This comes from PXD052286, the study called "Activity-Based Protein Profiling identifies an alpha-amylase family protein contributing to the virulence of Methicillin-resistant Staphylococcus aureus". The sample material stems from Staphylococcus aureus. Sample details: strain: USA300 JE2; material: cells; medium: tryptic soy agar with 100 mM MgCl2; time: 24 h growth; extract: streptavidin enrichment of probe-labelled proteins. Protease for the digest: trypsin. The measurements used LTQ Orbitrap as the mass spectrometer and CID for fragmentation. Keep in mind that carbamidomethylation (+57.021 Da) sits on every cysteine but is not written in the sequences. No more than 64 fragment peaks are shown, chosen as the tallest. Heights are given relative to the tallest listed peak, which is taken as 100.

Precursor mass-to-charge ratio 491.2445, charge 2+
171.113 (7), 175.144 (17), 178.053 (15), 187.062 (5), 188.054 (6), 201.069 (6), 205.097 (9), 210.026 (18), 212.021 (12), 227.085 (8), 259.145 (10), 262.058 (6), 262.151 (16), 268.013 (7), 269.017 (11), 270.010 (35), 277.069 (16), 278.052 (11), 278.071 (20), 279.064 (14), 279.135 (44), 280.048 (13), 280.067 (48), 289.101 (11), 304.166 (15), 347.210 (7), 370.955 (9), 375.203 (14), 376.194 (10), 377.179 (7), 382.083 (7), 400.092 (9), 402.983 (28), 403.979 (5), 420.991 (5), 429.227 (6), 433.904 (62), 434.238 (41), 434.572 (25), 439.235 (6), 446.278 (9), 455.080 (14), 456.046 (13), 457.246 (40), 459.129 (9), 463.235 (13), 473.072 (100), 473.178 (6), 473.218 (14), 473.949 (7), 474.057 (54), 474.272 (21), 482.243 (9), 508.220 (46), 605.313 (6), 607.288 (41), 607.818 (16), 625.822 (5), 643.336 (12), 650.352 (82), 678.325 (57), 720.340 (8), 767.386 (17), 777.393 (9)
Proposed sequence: FGVAVMDSR
Match confidence: 0.99
PTMs: none; Molecular formula: C42H68N12O13S; Explained intensity: 22%; Backbone bonds with an ion: 6 of 8; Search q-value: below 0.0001; From protein: Acetyl-coenzyme A carboxylase carboxyl transferase subunit beta (accD, Q99TG2); Residues: 123-131; Neutral mass: 980.474 Da
Explained peaks:
171.113 7 unknown
175.144 17 unknown
178.053 15 unknown
187.062 5 unknown
188.054 6 unknown
201.069 6 unknown
205.097 9 b2+
210.026 18 unknown
212.021 12 unknown
227.085 8 unknown
259.145 10 unknown
262.058 6 unknown
262.151 16 y2+
268.013 7 unknown
269.017 11 unknown
270.010 35 unknown
277.069 16 unknown
278.052 11 unknown
278.071 20 unknown
279.064 14 unknown
279.135 44 unknown
280.048 13 unknown
280.067 48 unknown
289.101 11 unknown
304.166 15 b3+
347.210 7 a4+
370.955 9 unknown
375.203 14 b4+
376.194 10 unknown
377.179 7 y3+
382.083 7 unknown
400.092 9 unknown
402.983 28 unknown
403.979 5 unknown
420.991 5 unknown
429.227 6 unknown
433.904 62 unknown
434.238 41 unknown
434.572 25 unknown
439.235 6 unknown
446.278 9 a5+
455.080 14 unknown
456.046 13 unknown
457.246 40 unknown
459.129 9 unknown
463.235 13 unknown
473.072 100 unknown
473.178 6 unknown
473.218 14 unknown
473.949 7 unknown
474.057 54 unknown
474.272 21 b5+
482.243 9 parent-H2O++
508.220 46 y4+
605.313 6 b6+
607.288 41 y5+
607.818 16 unknown
625.822 5 unknown
643.336 12 unknown
650.352 82 unknown
678.325 57 y6+
720.340 8 b7+
767.386 17 unknown
777.393 9 y7+